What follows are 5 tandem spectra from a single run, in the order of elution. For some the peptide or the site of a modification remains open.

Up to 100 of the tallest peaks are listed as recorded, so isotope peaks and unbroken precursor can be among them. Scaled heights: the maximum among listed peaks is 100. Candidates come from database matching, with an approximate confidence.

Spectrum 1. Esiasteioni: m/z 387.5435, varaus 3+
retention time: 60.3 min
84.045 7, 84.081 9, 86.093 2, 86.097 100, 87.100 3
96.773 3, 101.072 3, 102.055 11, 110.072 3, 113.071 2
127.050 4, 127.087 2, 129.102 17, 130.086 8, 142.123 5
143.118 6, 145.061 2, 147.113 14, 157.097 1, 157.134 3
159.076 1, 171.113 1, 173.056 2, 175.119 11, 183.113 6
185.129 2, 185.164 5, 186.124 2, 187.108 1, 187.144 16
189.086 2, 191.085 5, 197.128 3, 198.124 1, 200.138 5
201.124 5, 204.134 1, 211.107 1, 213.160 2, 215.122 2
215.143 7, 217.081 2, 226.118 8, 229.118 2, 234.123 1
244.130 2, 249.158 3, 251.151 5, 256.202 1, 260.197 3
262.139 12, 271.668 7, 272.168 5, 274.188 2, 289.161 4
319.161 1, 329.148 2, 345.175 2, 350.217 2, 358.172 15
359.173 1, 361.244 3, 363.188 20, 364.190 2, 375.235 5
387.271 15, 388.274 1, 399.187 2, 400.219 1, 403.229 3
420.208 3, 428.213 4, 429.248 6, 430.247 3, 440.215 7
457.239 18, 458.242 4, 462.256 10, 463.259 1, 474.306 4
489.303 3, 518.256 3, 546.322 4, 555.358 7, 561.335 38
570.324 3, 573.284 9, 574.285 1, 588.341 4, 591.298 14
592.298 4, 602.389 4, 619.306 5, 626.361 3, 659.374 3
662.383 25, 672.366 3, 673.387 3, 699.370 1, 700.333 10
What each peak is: y1 = 147.113, y2 = 262.139, y3 = 363.188, y4 = 462.256, y5 = 591.298, b3 = 358.172, b4 = 457.239, b5 = 570.324, b6 = 699.370, y1-H2O = 129.102, y1-NH3 = 130.086, y2-H2O = 244.130, y3-H2O = 345.175, y5-H2O = 573.284, b2-NH3 = 226.118, b2-H2O 2+ = 113.071, b4-NH3 = 440.215, a4 = 429.248, internal VT-H2O = 183.113, internal VI-CO = 185.164, internal TD-CO = 189.086, internal VT = 201.124, internal EV-H2O = 211.107, internal VI = 213.160, internal TD = 217.081, internal EV = 229.118, immonium E-H2O = 84.045, immonium K-NH3 = 84.081, immonium L/I = 86.097, immonium E = 102.055, immonium L/I isotope = 87.100, b3 isotope = 359.173, y3 isotope = 364.190, b4 isotope = 458.242, y4 isotope = 463.259, y5-H2O isotope = 574.285, y5 isotope = 592.298
Top hit: [Carbamidomethyl]-GKDVIEVTDK [0.60]; or GKD[Carbamidomethyl]VIEVTDK [0.05]; or GK[Carbamidomethyl]DVIEVTDK [0.05]; or anything else [0.30]
The fragments leave the site open.

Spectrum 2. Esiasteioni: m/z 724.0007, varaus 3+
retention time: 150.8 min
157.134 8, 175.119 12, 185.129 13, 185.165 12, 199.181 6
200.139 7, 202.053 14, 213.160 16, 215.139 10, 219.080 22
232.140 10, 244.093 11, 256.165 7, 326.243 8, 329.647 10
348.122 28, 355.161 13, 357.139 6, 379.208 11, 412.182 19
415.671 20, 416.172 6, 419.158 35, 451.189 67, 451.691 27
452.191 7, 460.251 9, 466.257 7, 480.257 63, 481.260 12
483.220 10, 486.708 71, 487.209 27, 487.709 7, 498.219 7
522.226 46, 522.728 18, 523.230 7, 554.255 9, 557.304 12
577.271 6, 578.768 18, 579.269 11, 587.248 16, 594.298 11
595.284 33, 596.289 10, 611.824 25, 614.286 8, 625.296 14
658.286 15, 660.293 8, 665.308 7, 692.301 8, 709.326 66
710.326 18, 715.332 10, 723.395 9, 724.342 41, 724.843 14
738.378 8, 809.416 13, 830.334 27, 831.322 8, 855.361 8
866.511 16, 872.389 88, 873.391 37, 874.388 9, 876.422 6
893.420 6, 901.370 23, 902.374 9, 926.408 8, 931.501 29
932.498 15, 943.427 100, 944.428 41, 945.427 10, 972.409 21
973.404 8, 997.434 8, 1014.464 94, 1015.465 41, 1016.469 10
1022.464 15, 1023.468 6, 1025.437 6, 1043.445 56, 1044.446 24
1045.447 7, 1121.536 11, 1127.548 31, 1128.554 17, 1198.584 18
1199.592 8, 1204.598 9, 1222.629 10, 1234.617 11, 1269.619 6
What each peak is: y1 = 175.119, y2 = 232.140, y3 = 379.208, y4 = 480.257, y5 = 595.284, y6 = 709.326, y7 = 872.389, y8 = 943.427, y9 = 1014.464, y10 = 1127.548, y11 = 1198.584, y12 = 1269.619, y18 2+ = 876.422, b2 = 219.080, b3 = 348.122, b4 = 419.158, b6 = 587.248, b7 = 658.286, b9 = 830.334, b10 = 901.370, b11 = 972.409, b12 = 1043.445, y5-H2O = 577.271, y6-NH3 = 692.301, y7-NH3 = 855.361, y8-NH3 = 926.408, y9-NH3 = 997.434, b4-CH4SO = 355.161, b12-H2O = 1025.437, internal AL-CO = 157.134, internal AL = 185.129, internal AGD = 244.093, internal AAL = 256.165, internal PAAGD = 412.182, internal PAAGDA = 483.220, y4 isotope = 481.260, y5 isotope = 596.289, y6 isotope = 710.326, y7 isotope = 873.391, y7 2nd isotope = 874.388, b10 isotope = 902.374, y8 isotope = 944.428, y8 2nd isotope = 945.427, b11 isotope = 973.404, y9 isotope = 1015.465, y9 2nd isotope = 1016.469, b12 isotope = 1044.446, b12 2nd isotope = 1045.447, y10 isotope = 1128.554, y11 isotope = 1199.592
Top hit: AM[Oxidation]EAPAAGDAAALAAYNN[Deamidated]TFGR [0.90]; or AM[Oxidation]EAPAAGDAAALAAYN[Deamidated]NTFGR [0.10]
The fragments leave the site open.
Modifications: oxidation on M2 and deamidation on N18
Molecular formula: C92H140N26O33S
Explained intensity: 60%

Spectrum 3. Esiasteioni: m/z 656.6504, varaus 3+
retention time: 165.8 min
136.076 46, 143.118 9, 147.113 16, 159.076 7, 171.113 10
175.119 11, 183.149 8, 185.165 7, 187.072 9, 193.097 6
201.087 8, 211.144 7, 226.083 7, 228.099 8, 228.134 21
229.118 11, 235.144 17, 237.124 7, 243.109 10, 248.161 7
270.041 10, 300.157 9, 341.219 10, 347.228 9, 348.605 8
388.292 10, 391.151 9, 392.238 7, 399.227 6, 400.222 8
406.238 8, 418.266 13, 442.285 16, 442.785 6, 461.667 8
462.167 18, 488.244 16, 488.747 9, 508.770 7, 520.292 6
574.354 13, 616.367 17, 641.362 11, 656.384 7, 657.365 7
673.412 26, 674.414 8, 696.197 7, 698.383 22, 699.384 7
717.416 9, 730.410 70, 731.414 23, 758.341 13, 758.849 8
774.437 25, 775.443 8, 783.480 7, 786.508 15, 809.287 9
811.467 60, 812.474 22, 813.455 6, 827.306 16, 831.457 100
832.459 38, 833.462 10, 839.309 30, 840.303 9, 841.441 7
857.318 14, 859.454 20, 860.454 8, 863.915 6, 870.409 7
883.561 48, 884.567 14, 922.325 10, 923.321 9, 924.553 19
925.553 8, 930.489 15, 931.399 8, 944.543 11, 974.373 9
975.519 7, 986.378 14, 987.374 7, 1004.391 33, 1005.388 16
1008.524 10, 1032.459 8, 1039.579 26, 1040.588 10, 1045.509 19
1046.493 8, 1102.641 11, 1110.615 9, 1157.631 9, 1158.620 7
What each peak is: y1 = 147.113, y3 = 388.292, y5 = 574.354, y7 = 786.508, y8 = 883.561, y8 2+ = 442.285, b2 = 243.109, b9 = 922.325, b2-NH3 = 226.083, immonium Y = 136.076, y8 2+ isotope = 442.785, y8 isotope = 884.567, b9 isotope = 923.321
Top hit: NQGGLGDINYPLVADLKK plus an iron(III) ion in place of three protons (+52.911 Da), site not determined [0.75]; or anything else [0.25]

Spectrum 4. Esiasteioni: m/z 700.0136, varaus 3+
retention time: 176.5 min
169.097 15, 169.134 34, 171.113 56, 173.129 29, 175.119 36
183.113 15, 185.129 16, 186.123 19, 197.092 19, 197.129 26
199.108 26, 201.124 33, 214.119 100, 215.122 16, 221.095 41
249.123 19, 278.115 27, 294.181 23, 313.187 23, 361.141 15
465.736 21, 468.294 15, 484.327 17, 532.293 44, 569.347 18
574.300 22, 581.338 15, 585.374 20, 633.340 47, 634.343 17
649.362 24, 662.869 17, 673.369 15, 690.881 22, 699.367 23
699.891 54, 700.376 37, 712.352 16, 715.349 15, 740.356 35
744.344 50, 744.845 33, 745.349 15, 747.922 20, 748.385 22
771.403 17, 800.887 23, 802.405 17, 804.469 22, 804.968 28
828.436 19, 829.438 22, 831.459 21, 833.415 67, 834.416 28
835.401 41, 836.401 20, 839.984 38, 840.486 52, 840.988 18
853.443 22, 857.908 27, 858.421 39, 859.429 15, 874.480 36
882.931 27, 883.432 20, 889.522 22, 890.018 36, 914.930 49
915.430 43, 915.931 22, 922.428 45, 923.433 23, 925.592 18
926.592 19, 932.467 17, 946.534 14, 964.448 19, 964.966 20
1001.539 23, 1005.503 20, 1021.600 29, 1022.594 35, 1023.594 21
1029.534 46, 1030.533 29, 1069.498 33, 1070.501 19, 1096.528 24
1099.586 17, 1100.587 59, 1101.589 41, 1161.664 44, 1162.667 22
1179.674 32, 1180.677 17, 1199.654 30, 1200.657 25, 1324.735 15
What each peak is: y1 = 175.119, y4 = 532.293, y5 = 633.340, y7 = 835.401, y8 = 922.428, y9 = 1069.498, y13 2+ = 744.344, y14 2+ = 800.887, y15 2+ = 857.908, y16 2+ = 914.930, b2 = 171.113, b8 = 833.415, b10 = 1029.534, y4-CH4SO = 468.294, y7-CH4SO = 771.403, y9-CH4SO = 1005.503, y16-CH4SO 2+ = 882.931, a10 = 1001.539, y5 isotope = 634.343, y13 2+ isotope = 744.845, y13 2+ 2nd isotope = 745.349, b8 isotope = 834.416, y7 isotope = 836.401, y16-CH4SO 2+ isotope = 883.432, y16 2+ isotope = 915.430, y16 2+ 2nd isotope = 915.931, y8 isotope = 923.433, b10 isotope = 1030.533, y9 isotope = 1070.501
Top hit: GIVNNLAEPVFSSDTPM[Oxidation]IR, carrying a sodium ion in place of a proton (+21.982 Da) at an undetermined site [0.85]; or anything else [0.15]

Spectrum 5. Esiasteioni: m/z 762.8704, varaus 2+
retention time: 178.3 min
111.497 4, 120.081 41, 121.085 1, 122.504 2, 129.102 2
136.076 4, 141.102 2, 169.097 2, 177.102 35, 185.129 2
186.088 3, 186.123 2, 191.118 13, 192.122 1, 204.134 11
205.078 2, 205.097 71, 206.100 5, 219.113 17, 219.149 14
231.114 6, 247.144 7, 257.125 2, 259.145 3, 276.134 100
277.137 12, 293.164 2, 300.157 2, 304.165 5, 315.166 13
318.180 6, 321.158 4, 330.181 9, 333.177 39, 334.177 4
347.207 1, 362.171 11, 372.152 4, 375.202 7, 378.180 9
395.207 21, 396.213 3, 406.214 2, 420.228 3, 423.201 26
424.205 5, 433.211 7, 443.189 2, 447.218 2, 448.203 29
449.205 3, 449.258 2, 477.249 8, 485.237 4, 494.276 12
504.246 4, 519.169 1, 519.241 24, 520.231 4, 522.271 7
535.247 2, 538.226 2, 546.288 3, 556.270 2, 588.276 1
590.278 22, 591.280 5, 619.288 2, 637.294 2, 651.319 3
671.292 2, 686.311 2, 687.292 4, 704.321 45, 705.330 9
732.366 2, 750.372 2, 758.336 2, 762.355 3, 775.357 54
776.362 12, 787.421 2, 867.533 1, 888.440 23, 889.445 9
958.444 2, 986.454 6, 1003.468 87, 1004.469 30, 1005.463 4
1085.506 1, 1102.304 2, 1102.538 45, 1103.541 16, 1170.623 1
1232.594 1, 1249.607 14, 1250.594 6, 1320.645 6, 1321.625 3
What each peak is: none made
Top hit: no peptide assigned

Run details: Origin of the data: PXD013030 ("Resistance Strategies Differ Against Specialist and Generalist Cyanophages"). The sample: organism: Synechococcus; treatment: cyanophage infection. Protease: trypsin. Instrument = Q Exactive; fragmentation = HCD.